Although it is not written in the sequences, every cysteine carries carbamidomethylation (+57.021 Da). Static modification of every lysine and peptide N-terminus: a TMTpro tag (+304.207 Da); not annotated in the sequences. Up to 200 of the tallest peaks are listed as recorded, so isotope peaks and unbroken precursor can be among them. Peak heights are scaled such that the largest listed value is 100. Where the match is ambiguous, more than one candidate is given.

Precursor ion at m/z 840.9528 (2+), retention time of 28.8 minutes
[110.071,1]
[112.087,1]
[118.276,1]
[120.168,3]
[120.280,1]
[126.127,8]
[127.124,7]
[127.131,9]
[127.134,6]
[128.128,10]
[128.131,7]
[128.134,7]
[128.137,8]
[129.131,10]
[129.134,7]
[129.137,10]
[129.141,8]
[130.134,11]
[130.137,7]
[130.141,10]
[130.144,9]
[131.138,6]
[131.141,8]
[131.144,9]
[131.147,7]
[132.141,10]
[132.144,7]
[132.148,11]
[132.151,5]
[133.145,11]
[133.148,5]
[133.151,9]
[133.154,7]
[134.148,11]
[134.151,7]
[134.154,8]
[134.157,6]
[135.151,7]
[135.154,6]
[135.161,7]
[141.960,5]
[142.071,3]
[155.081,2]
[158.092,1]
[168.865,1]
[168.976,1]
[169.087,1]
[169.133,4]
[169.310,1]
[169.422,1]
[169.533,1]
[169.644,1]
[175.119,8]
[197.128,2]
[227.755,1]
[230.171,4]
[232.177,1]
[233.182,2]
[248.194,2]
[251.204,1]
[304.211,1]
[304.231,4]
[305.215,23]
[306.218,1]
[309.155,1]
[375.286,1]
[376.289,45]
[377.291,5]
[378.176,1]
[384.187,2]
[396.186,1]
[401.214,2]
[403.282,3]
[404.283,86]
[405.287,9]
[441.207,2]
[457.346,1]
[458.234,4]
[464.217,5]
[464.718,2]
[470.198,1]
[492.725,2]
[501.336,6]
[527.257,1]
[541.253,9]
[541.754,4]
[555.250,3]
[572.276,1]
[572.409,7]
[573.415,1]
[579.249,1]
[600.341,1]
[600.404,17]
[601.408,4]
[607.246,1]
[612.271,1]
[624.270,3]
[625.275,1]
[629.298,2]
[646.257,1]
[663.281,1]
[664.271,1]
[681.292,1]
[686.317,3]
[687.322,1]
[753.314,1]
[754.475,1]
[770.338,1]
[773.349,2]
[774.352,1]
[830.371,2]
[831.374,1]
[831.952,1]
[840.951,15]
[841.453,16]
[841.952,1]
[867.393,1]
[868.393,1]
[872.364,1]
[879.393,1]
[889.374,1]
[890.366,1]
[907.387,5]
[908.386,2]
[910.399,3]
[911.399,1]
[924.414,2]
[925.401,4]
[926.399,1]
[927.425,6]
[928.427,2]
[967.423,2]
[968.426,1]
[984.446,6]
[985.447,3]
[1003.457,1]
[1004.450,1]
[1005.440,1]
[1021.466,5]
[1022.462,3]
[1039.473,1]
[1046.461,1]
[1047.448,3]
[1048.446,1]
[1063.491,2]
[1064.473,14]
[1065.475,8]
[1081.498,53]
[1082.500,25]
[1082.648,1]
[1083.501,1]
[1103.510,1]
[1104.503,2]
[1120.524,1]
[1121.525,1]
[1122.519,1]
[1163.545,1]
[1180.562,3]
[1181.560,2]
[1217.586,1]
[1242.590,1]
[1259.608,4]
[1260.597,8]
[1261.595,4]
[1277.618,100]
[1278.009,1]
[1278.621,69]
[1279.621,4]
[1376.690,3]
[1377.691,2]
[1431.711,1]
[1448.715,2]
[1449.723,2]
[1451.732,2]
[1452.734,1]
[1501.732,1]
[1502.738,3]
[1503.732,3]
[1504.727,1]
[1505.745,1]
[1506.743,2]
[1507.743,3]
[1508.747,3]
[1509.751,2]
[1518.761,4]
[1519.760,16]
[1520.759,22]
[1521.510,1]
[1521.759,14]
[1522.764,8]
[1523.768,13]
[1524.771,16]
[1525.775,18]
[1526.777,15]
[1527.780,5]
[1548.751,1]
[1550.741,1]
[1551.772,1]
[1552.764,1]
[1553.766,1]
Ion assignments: [(175.119, "y(1)"), (401.214, "y(3)"), (458.234, "y(4)"), (572.276, "y(5)"), (629.298, "y(6)"), (686.317, "y(7)"), (773.349, "y(8)"), (830.371, "y(9)"), (927.425, "y(10)"), (464.217, "y(10)^2"), (984.446, "y(11)"), (492.725, "y(11)^2"), (1081.498, "y(12)"), (541.253, "y(12)^2"), (1180.562, "y(13)"), (1277.618, "y(14)"), (404.283, "b(1)"), (501.336, "b(2)"), (600.404, "b(3)"), (754.475, "b(5)"), (158.092, "y(1)-NH3"), (384.187, "y(3)-NH3"), (441.207, "y(4)-NH3"), (555.250, "y(5)-NH3"), (612.271, "y(6)-NH3"), (378.176, "y(8)-H2O^2"), (910.399, "y(10)-NH3"), (967.423, "y(11)-NH3"), (1063.491, "y(12)-H2O"), (1064.473, "y(12)-NH3"), (1163.545, "y(13)-NH3"), (1259.608, "y(14)-H2O"), (1260.597, "y(14)-NH3"), (376.289, "a(1)"), (572.409, "a(3)"), (831.952, "precursor-H2O^2"), (840.951, "precursor^2"), (155.081, "PG internal"), (169.133, "PV-CO internal"), (197.128, "PV internal"), (309.155, "PGPG internal"), (396.186, "PGPGS internal"), (470.198, "PGSGGN internal"), (112.087, "Imm-R-NH3"), (305.215, "whole tag"), (126.127, "reporter ion"), (127.124, "reporter ion"), (127.131, "reporter ion"), (127.134, "reporter ion"), (128.128, "reporter ion"), (128.131, "reporter ion"), (128.134, "reporter ion"), (128.137, "reporter ion"), (129.131, "reporter ion"), (129.134, "reporter ion"), (129.137, "reporter ion"), (129.141, "reporter ion"), (130.134, "reporter ion"), (130.137, "reporter ion"), (130.141, "reporter ion"), (130.144, "reporter ion"), (131.138, "reporter ion"), (131.141, "reporter ion"), (131.144, "reporter ion"), (131.147, "reporter ion"), (132.141, "reporter ion"), (132.144, "reporter ion"), (132.148, "reporter ion"), (132.151, "reporter ion"), (133.145, "reporter ion"), (133.148, "reporter ion"), (133.151, "reporter ion"), (133.154, "reporter ion"), (134.148, "reporter ion"), (134.151, "reporter ion"), (134.154, "reporter ion"), (134.157, "reporter ion"), (135.151, "reporter ion"), (135.154, "reporter ion"), (135.161, "reporter ion"), (306.218, "whole tag 13C"), (377.291, "a(1) 13C"), (405.287, "b(1) 13C"), (464.718, "y(10)^2 13C"), (541.754, "y(12)^2 13C"), (573.415, "a(3) 13C"), (601.408, "b(3) 13C"), (687.322, "y(7) 13C"), (774.352, "y(8) 13C"), (831.374, "y(9) 13C"), (841.453, "precursor^2 13C"), (841.952, "precursor^2 13C2"), (911.399, "y(10)-NH3 13C"), (928.427, "y(10) 13C"), (968.426, "y(11)-NH3 13C"), (985.447, "y(11) 13C"), (1065.475, "y(12)-NH3 13C"), (1082.500, "y(12) 13C"), (1083.501, "y(12) 13C2"), (1181.560, "y(13) 13C"), (1261.595, "y(14)-NH3 13C"), (1278.621, "y(14) 13C"), (1279.621, "y(14) 13C2")]
Best match: VPVPGPGSGGNGPER (0.99)
PTMs: only the fixed ones; Chemical formula: C66[13C]7H118N20[15N]2O23; Calculated mass: 1679.8916 Da; Precursor error: -0.3 ppm; Intensity explained: 78%; Cleavages seen: 13 of 14; Protein: Protein FAM83H (FAM83H, Q6ZRV2); Location: 640-654

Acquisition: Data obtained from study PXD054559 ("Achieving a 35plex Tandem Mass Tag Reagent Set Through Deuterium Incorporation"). The analysed material came from Homo sapiens. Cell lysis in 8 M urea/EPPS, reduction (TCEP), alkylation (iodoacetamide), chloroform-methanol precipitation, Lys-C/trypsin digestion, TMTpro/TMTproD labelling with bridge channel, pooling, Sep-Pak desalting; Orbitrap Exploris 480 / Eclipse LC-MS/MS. Sample conditions: material: cells. Enzyme used for proteolysis: trypsin. Fragmentation was carried out by HCD.